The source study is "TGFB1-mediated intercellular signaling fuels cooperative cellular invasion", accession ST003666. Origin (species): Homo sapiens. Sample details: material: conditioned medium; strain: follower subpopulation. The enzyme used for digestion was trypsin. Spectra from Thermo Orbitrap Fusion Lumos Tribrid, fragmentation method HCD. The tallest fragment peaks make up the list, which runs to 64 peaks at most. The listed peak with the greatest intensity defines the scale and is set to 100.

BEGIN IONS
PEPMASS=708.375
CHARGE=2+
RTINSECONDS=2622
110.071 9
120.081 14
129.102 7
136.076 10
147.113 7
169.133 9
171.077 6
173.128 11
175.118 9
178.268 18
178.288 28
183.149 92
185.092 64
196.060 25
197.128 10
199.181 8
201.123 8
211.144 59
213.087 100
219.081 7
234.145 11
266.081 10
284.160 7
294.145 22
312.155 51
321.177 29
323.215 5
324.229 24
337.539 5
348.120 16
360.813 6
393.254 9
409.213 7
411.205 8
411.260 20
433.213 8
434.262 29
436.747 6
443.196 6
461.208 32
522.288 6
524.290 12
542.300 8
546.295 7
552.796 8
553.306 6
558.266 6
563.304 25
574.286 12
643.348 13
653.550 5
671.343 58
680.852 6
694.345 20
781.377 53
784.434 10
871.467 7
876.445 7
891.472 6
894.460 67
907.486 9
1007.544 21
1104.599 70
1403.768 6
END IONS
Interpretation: DPVPIISMEISSK (almost certain)
Formula: C62H106N14O21S; Explained intensity: 77%; Backbone bonds with an ion: 11 of 12; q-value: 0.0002; Measured neutral mass: 1414.735 Da; Order not shown by the fragments: D1-P2
Matched peaks: y1 at 147.113; y2 at 234.145; y3 at 321.177; y4 at 434.262; y5 at 563.304; y6 at 694.345; y7 at 781.377; y8 at 894.460; y9 at 1007.544; y10 at 1104.599; y10^2+ at 552.796; b2 at 213.087; b3 at 312.155; b4 at 409.213; b5 at 522.288; y1-H2O at 129.102; y8-H2O at 876.445; b3-H2O at 294.145; a2 at 185.092; a3 at 284.160; internal PV-CO at 169.133; internal IS-CO at 173.128; internal PI-CO at 183.149; internal PV at 197.128; internal IS at 201.123; internal PI at 211.144; internal SM at 219.081; internal PII at 324.229; internal SME at 348.120; internal PIIS at 411.260; internal ISME at 461.208; internal PIISM at 542.300; internal PIISME at 671.343